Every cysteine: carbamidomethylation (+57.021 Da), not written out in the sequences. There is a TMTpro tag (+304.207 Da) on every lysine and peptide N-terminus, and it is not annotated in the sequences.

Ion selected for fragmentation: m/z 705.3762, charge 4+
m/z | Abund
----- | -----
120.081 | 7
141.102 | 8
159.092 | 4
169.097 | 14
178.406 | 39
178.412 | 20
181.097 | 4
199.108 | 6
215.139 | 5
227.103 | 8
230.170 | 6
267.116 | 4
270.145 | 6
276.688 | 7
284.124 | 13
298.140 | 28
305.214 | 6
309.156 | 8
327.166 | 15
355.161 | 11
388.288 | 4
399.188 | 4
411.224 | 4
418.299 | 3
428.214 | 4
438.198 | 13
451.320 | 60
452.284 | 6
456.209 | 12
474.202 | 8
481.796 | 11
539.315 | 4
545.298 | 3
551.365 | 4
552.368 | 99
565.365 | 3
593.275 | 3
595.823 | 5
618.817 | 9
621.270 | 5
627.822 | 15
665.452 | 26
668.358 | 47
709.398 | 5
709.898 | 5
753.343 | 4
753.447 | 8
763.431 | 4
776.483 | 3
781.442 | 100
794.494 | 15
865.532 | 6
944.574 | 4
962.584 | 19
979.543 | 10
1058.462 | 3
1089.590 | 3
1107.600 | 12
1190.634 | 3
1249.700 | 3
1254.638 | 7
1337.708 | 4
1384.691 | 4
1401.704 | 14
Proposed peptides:
- FSELPTQM[Oxidation]FPEGATPAEITK [0.99]
Mods: oxidation on M8
Mass error: +0.0 ppm
Cleavages seen: 14 of 19
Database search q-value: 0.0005
Protein: Protein AAR2 homolog (AAR2, Q9Y312)
Protein positions: 208-227
Species: Homo sapiens
Neutral mass: 2817.476 Da
Interpreted peaks:
451.320	y(1)
552.368	y(2)
276.688	y(2)^2
665.452	y(3)
794.494	y(4)
865.532	y(5)
962.584	y(6)
481.796	y(6)^2
709.398	y(11)^2
452.284	b(1)
539.315	b(2)
668.358	b(3)
781.442	b(4)
979.543	b(6)
1107.600	b(7)
1254.638	b(8)
1401.704	b(9)
776.483	y(4)-H2O
944.574	y(6)-H2O
763.431	b(4)-H2O
1089.590	b(7)-H2O
1190.634	b(8)-CH4SO
1337.708	b(9)-CH4SO
1384.691	b(9)-NH3
753.447	a(4)
141.102	PA-CO internal
169.097	PA internal
181.097	PT-H2O internal
199.108	PT internal
215.139	IT internal
227.103	PE internal
270.145	ATP internal
284.124	PEG internal
298.140	PAE internal
309.156	PTQ-H2O internal
327.166	PTQ internal
355.161	PEGA internal
399.188	TPAE internal
411.224	PAEI internal
456.209	PEGAT internal
474.202	PTQM[Oxidation] internal
621.270	PTQM[Oxidation]F internal
120.081	F immonium
305.214	whole tag
709.898	y(11)^2 isotope

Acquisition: Sample from Homo sapiens. Experimental condition: strain: HCT116; material: cell lysate; extract: soluble fraction after 48-58 °C heat gradient; multiplexed treatments: water control, O-acetyl-ADP-ribose, ADP-ribose, nicotinamide, NAD, AMP (1 mM each). Enzyme: trypsin. Peptides were fragmented with HCD and the spectra were recorded on Orbitrap Fusion Lumos.